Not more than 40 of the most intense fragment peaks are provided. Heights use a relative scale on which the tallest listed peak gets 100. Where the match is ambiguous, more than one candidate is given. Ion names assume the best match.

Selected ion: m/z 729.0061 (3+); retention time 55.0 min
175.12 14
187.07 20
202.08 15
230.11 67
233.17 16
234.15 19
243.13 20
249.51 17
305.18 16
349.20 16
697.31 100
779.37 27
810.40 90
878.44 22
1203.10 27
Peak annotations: y2 at 234.15, y3 at 305.18, y6 at 697.31, y7 at 810.40, b2 at 202.08, int. GE at 187.07, int. EL at 243.13
Top candidate: NSEQIM[Oxidation]EVGEELINDYASK
P(correct): 90%
Next best: n/a
Modified residues: oxidation on M6
Elemental formula: C91H145N23O37S
Calculated mass: 2183.9892 Da
Mass error: +3.3 ppm
Bond coverage: 5 of 18
Precursor neutral mass: 2183.996 Da

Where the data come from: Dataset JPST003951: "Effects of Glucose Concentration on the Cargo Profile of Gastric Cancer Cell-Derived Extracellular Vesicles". The sample originates from Mus musculus. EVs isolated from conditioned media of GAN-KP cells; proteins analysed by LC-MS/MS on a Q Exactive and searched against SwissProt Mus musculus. Sample conditions: strain: GAN-KP gastric cancer cells; material: extracellular vesicles from conditioned medium. Protease used: trypsin. For these measurements the instrument was Q Exactive.